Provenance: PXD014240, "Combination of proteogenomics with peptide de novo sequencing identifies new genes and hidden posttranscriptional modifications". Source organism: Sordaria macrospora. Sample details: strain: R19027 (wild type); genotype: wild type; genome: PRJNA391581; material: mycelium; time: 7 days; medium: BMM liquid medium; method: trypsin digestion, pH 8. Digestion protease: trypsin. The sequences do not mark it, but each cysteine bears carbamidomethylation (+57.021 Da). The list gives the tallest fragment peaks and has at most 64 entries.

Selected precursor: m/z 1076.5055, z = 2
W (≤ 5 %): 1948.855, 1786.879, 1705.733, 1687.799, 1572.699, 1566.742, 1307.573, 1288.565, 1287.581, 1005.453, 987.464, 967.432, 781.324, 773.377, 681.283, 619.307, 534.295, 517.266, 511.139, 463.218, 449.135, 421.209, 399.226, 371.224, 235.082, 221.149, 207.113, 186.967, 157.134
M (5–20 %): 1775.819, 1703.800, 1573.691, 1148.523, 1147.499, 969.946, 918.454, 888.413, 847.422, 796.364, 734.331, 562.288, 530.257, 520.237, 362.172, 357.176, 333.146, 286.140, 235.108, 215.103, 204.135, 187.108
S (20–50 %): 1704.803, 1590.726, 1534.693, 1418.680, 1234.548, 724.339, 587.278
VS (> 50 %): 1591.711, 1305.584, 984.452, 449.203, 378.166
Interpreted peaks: [(204.135, "y2"), (530.257, "y6"), (587.278, "y7"), (724.339, "y8"), (984.452, "y10"), (1234.548, "y12"), (1305.584, "y13"), (1418.680, "y14"), (1590.726, "y16"), (1703.800, "y17"), (215.103, "b2"), (378.166, "b3"), (449.203, "b4"), (562.288, "b5"), (619.307, "b6"), (734.331, "b7"), (847.422, "b8"), (918.454, "b9"), (1948.855, "b19"), (967.432, "y10-17"), (1287.581, "y13-18"), (1288.565, "y13-17"), (1572.699, "y16-18"), (1573.691, "y16-17"), (187.108, "a2"), (421.209, "a4"), (534.295, "a5"), (207.113, "internal YA-28"), (235.108, "internal YA"), (286.140, "internal IGD"), (357.176, "internal AIGD"), (399.226, "internal IGDI"), (1704.803, "y17 isotope")]
Peptide call: DVYAIGDIASYPYHGPGGDGK [0.99]
Mods: none | Formula: C97H138N24O32 | Calculated monoisotopic mass: 2150.9909 Da | Error: +2.6 ppm | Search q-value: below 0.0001 | Protein: Rieske domain-containing protein (SMACR_09295, A0A8S9A1D5) | Protein positions: 458-478 | Protein's organism: Sordaria macrospora | Precursor neutral mass: 2150.996 Da | Order taken from the database: D1-V2, S10-Y11, P12-Y13, P16-D19, G20-K21